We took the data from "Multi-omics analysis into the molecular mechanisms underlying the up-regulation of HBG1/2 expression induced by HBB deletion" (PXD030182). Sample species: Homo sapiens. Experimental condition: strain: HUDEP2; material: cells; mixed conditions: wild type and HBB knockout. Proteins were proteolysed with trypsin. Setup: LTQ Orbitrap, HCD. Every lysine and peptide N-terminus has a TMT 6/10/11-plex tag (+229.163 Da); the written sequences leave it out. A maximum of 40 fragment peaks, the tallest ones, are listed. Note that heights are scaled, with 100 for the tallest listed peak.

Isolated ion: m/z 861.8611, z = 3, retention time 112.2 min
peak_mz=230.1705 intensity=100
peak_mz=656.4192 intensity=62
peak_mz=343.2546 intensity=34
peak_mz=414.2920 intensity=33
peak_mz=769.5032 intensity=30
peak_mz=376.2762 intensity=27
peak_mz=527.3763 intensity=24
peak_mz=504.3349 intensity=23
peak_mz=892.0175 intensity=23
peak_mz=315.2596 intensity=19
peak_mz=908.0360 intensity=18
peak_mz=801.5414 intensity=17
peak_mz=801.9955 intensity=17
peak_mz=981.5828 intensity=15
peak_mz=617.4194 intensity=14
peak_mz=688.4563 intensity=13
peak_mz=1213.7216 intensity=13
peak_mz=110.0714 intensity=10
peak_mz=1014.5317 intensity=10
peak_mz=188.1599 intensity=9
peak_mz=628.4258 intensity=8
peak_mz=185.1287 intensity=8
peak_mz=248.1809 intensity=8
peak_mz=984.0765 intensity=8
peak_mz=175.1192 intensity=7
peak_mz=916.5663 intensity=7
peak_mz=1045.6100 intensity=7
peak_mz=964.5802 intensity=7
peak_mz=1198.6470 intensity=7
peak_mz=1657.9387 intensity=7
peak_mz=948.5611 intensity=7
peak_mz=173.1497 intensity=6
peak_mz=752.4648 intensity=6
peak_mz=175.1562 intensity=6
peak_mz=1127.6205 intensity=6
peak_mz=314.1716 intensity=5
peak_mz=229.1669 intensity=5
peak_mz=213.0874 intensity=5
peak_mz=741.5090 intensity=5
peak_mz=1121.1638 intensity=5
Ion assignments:
  376.2762 y1
  504.3349 y2
  617.4194 y3
  688.4563 y4
  801.5414 y5
  916.5663 y6
  1045.6100 y7
  752.4648 y9^2
  801.9955 y10^2
  908.0360 y12^2
  964.5802 y13^2
  1121.1638 y16^2
  343.2546 b1
  414.2920 b2
  527.3763 b3
  656.4192 b4
  769.5032 b5
  981.5828 b7
  892.0175 b12^2
  948.5611 b13^2
  984.0765 b14^2
  315.2596 a1
  628.4258 a4
  741.5090 a5
  185.1287 internal-AL
  213.0874 internal-PD
  314.1716 internal-ALE
  230.1705 tag ion
Leading candidate: LALELPDVTKEDLAIQK, probability 99%
Modified residues: only the fixed ones | Calculated mass: 2582.5503 Da | Precursor error: +4.3 ppm | Matched intensity: 86% | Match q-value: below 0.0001 | Protein match: Regulator of microtubule dynamics protein 3 (RMDN3, Q96TC7) | Protein positions: 443-459